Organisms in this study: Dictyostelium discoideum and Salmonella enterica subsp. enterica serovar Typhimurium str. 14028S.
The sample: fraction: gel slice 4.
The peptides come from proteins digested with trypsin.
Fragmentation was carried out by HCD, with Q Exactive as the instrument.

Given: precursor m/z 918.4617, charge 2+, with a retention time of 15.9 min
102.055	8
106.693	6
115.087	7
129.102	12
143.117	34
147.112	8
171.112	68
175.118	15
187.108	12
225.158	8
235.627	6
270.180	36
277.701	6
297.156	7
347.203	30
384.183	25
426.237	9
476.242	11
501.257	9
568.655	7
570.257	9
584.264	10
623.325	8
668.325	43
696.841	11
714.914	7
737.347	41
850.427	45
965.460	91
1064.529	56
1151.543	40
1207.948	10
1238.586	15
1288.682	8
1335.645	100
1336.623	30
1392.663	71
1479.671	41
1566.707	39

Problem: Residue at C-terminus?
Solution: R = arginine.

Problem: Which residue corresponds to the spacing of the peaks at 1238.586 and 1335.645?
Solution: The observed gap, 97.059, agrees with the residue mass of proline (P), 97.053.

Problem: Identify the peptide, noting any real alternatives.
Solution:
- GLVSSGPSSVDLNFETAR (0.99)

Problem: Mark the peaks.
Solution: 102.055 (imm E), 143.117 (a2), 171.112 (b2), 175.118 (y1), 187.108 (int. VS), 270.180 (b3), 347.203 (y3), 426.237 (b5-H2O), 476.242 (y4), 501.257 (b6), 668.325 (y12++), 696.841 (y13++), 737.347 (y6), 850.427 (y7), 965.460 (y8), 1064.529 (y9), 1151.543 (y10), 1238.586 (y11), 1335.645 (y12), 1392.663 (y13), 1479.671 (y14), 1566.707 (y15)